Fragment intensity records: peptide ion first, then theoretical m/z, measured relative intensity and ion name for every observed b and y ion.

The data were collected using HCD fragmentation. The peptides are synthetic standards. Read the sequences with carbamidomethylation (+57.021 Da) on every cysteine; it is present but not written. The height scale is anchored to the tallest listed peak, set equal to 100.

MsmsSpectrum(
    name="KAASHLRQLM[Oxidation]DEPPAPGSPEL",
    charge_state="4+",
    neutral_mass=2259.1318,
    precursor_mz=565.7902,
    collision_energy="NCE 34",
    masses=[132.102, 698.854, 358.197, 831.425, 634.332, 498.589, 747.380, 599.304, 466.238, 423.224, 576.819, 503.301, 795.906, 445.229, 200.139, 495.267, 767.393, 864.446, 261.145, 670.341, 908.462, 1396.700, 271.176, 335.870, 384.882, 446.759, 530.940, 554.619, 608.352, 951.978, 382.730],
    heights=[100, 80, 61, 54, 53, 51, 39, 29, 19, 17, 12, 10, 8, 7, 6, 6, 6, 6, 5, 5, 4, 4, 2, 2, 2, 2, 2, 2, 2, 2, 1],
    ion=["y1", "b12++", "y3", "b15++", "b11++", "b13+++", "b13++", "y6", "b12+++", "b11+++", "b10++", "b9++", "b14++", "y4", "b2", "b5", "y8", "y9", "y2", "y7", "b17++", "b12", "b3", "b9+++", "b10+++", "b8++", "b14+++", "b15+++", "b6", "b18++", "b7++"]
)

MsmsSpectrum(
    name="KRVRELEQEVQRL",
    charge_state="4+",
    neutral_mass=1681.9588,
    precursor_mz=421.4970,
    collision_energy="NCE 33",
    masses=[416.262, 456.275, 520.304, 584.825, 515.330, 288.203, 335.211, 391.753, 644.373, 132.102, 258.169, 347.205, 304.519, 390.219, 270.690],
    heights=[100, 60, 55, 51, 32, 13, 9, 8, 7, 6, 3, 3, 2, 2, 1],
    ion=["y3", "b7++", "b8++", "b9++", "y4", "y2", "b5++", "b6++", "y5", "y1", "y4++", "b8+++", "b7+++", "b9+++", "b4++"]
)

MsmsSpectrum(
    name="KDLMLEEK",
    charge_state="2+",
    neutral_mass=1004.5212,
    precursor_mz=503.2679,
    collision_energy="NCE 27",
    masses=[877.434, 762.407, 276.155, 147.113, 649.323, 730.380, 518.282, 859.423, 244.129, 405.198, 601.338, 357.213, 488.254],
    heights=[100, 42, 33, 21, 21, 21, 16, 15, 11, 9, 8, 6, 5],
    ion=["y7", "y6", "y2", "y1", "y5", "b6", "y4", "b7", "b2", "y3", "b5", "b3", "b4"]
)

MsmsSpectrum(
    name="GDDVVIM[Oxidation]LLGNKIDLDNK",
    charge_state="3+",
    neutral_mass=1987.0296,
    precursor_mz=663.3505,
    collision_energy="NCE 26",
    masses=[801.450, 751.916, 288.083, 387.151, 695.374, 908.498, 508.772, 850.984, 486.219, 173.056, 261.156, 604.294, 621.856, 1016.537, 489.267, 717.378, 565.314, 972.507, 1242.705, 147.113, 376.183, 599.304, 746.339, 859.423, 1129.621, 480.261],
    heights=[100, 66, 33, 22, 20, 19, 17, 13, 10, 8, 8, 6, 6, 5, 4, 4, 3, 3, 3, 2, 2, 2, 2, 2, 2, 1],
    ion=["y14++", "y13++", "b3", "b4", "y12++", "y16++", "y9++", "y15++", "b5", "b2", "y2", "y5", "y11++", "y9", "y4", "y6", "y10++", "b9", "y11", "y1", "y3", "b6", "b7", "b8", "y10", "y8++"]
)

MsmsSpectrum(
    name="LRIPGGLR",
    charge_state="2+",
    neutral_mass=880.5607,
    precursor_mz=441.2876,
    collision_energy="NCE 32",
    masses=[175.119, 499.299, 612.383, 594.372, 707.456, 270.192, 250.153, 383.277, 384.746, 402.246],
    heights=[100, 94, 57, 37, 28, 23, 10, 10, 9, 9],
    ion=["y1", "y5", "y6", "b6", "b7", "b2", "y5++", "b3", "y7++", "y4"]
)

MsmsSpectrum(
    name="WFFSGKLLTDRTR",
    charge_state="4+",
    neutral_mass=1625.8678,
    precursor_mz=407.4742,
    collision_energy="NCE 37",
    masses=[573.833, 437.759, 381.217, 530.317, 216.638, 175.119, 647.367, 432.268, 324.675, 276.167, 648.342, 501.806, 382.891, 761.426, 274.151, 334.873, 547.295, 431.914, 874.510],
    heights=[100, 96, 66, 39, 36, 27, 27, 25, 20, 19, 13, 12, 8, 8, 7, 3, 3, 2, 2],
    ion=["y10++", "y7++", "y6++", "y9++", "y3++", "y1", "y11++", "y3", "y5++", "y2", "y5", "y8++", "y10+++", "y6", "y4++", "y8+++", "y4", "y11+++", "y7"]
)

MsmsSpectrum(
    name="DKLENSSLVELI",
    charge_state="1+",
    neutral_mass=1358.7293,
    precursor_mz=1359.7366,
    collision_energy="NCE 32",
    masses=[986.515, 887.447, 1115.558, 486.256, 600.299, 1228.642, 687.331, 774.363, 357.213, 244.129, 1244.710, 245.186, 132.102],
    heights=[100, 98, 83, 72, 60, 60, 57, 51, 35, 28, 8, 5, 4],
    ion=["b9", "b8", "b10", "b4", "b5", "b11", "b6", "b7", "b3", "b2", "y11", "y2", "y1"]
)

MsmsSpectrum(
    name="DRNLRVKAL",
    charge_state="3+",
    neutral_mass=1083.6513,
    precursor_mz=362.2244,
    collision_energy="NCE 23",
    masses=[477.286, 441.767, 132.102, 203.139, 328.185, 386.178, 407.269, 430.302, 272.135, 350.247, 377.720, 499.262, 331.234],
    heights=[100, 78, 37, 10, 10, 5, 3, 3, 2, 2, 2, 2, 1],
    ion=["b8++", "b7++", "y1", "y2", "b5++", "b3", "y7++", "y4", "b2", "y6++", "b6++", "b4", "y3"]
)

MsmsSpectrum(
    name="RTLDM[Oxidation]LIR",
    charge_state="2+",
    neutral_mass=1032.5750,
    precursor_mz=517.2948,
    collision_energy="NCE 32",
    masses=[486.267, 175.119, 548.323, 746.387, 633.302, 859.471, 877.481, 317.155, 401.287, 288.203, 371.240, 258.156, 373.697, 663.349, 776.433],
    heights=[100, 58, 30, 17, 12, 12, 9, 6, 4, 3, 3, 2, 2, 2, 2],
    ion=["b4", "y1", "y4", "b6", "b5", "b7", "y7", "b5++", "y3", "y2", "b3", "b2", "b6++", "y5", "y6"]
)

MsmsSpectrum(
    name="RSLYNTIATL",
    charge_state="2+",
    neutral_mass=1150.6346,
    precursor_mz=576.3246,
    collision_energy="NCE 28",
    masses=[919.500, 735.378, 233.150, 848.462, 368.193, 424.735, 634.331, 132.102, 1020.547, 510.777, 460.253, 304.187, 520.288, 357.224, 317.669],
    heights=[100, 78, 74, 71, 31, 20, 16, 15, 15, 13, 11, 9, 7, 3, 2],
    ion=["b8", "b6", "y2", "b7", "b6++", "b7++", "b5", "y1", "b9", "b9++", "b8++", "y3", "b4", "b3", "b5++"]
)